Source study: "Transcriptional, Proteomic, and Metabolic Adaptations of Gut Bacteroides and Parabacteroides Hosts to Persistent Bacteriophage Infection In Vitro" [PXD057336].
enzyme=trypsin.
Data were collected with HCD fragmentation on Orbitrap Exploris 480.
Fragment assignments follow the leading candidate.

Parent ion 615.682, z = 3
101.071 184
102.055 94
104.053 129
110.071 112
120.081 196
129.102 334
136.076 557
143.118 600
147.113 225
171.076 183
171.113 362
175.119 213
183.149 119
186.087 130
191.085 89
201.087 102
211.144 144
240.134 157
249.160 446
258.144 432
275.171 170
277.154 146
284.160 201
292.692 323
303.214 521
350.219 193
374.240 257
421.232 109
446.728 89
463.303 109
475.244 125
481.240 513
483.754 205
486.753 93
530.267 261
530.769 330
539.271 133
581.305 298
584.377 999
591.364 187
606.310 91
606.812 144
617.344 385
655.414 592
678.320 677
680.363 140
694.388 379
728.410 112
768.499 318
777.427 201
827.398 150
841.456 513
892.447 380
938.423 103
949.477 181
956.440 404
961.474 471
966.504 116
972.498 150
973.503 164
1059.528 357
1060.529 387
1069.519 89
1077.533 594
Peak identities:
m/z 147.113: y1
m/z 275.171: y2
m/z 374.240: y3
m/z 584.377: y5
m/z 292.692: y5++
m/z 655.414: y6
m/z 768.499: y7
m/z 350.219: b3
m/z 463.303: b4
m/z 591.364: b5
m/z 777.427: b7
m/z 892.447: b8
m/z 446.728: b8++
m/z 949.477: b9
m/z 475.244: b9++
m/z 1077.533: b10
m/z 539.271: b10++
m/z 129.102: y1-H2O
m/z 258.144: y2-NH3
m/z 1059.528: b10-H2O
m/z 530.267: b10-H2O++
m/z 841.456: b16-NH3++
m/z 101.071: imm Q
m/z 102.055: imm E
m/z 110.071: imm H
m/z 530.769: b10-H2O++ 13C
m/z 1060.529: b10-H2O 13C
Sequence: VIHIQGEDGQLAPIVQK (high)
Modified residues: none | Molecular formula: C82H137N23O25 | Calculated mass: 1844.0156 Da | Explained intensity: 47% | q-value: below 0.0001 | Protein match: Uncharacterized protein (DWX27_16305, A0AAQ0RS18) | Residues: 377-393